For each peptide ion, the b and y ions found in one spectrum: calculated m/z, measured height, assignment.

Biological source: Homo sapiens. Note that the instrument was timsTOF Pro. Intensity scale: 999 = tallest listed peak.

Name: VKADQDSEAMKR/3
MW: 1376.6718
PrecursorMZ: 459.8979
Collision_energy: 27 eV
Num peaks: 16
303.214 429 y2+
361.187 519 y6++
414.235 364 b4+
434.254 420 y3+
482.729 309 y8++
505.292 999 y4+
575.761 536 y10++
634.334 664 y5+
639.809 489 y11++
657.320 523 b6+
721.366 724 y6+
836.393 656 y7+
873.395 244 b8+
964.452 519 y8+
1079.479 266 y9+
1150.516 270 y10+

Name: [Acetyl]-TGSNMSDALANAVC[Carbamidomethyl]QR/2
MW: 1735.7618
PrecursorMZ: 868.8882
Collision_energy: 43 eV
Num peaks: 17
303.178 950 y2+
402.162 805 b4+
463.208 541 y3+
533.202 673 b5+
562.277 416 y4+
633.314 500 y5+
735.261 430 b7+
747.357 999 y6+
806.299 389 b8+
818.394 472 y7+
919.383 700 b9+
931.478 860 y8+
1002.515 90 y9+
1117.542 361 y10+
1175.500 937 b12+
1204.574 437 y11+
1335.614 381 y12+

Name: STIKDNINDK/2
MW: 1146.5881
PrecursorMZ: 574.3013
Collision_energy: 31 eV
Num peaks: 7
430.266 736 b4+
603.310 509 y5+
718.337 518 y6+
772.420 599 b7+
846.432 999 y7+
959.516 754 y8+
1001.490 445 b9+

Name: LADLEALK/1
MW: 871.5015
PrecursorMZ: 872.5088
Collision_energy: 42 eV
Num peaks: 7
300.155 999 b3+
331.234 372 y3+
460.277 744 y4+
542.282 245 b5+
573.361 764 y5+
613.319 725 b6+
726.403 696 b7+

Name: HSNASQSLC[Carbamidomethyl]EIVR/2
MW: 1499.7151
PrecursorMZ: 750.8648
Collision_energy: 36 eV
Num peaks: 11
339.141 239 b3+
387.271 598 y3+
625.269 512 b6+
676.345 897 y5+
789.429 999 y6+
876.461 785 y7+
1004.519 751 y8+
1091.551 615 y9+
1114.458 316 b10+
1276.631 478 y11+
1363.663 487 y12+

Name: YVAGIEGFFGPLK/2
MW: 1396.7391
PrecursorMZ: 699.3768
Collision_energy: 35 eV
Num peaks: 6
263.139 634 b2+
414.271 999 y4+
765.429 666 y7+
894.472 531 y8+
1007.556 484 y9+
1135.615 333 y11+